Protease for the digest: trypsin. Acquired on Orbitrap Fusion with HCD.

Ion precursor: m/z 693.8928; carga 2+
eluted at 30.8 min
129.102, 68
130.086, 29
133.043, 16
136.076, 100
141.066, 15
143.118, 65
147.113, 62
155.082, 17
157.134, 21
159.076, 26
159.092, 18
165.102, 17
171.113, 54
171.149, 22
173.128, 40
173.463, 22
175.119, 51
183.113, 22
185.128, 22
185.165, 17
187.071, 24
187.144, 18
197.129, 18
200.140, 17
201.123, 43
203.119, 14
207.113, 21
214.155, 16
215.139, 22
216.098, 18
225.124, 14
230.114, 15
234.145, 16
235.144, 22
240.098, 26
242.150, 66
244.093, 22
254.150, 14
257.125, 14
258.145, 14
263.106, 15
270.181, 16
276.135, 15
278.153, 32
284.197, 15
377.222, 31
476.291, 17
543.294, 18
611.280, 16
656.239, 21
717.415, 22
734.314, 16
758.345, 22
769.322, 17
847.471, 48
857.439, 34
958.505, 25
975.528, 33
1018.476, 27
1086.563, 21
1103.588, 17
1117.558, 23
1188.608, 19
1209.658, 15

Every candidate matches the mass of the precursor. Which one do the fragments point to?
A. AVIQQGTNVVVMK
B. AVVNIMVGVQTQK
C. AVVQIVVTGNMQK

A, that is, AVIQQGTNVVVMK. Count the b and y ions that match: 9 for A, 3 for B and 3 for C.

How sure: 99%
Labelled peaks:
147.113 y(1)
278.153 y(2)
377.222 y(3)
476.291 y(4)
847.471 y(8)
975.528 y(9)
1103.588 y(10)
171.113 b(2)
284.197 b(3)
129.102 y(1)-H2O
130.086 y(1)-NH3
958.505 y(9)-NH3
1086.563 y(10)-NH3
543.294 y(10)-H2O++
143.118 a(2)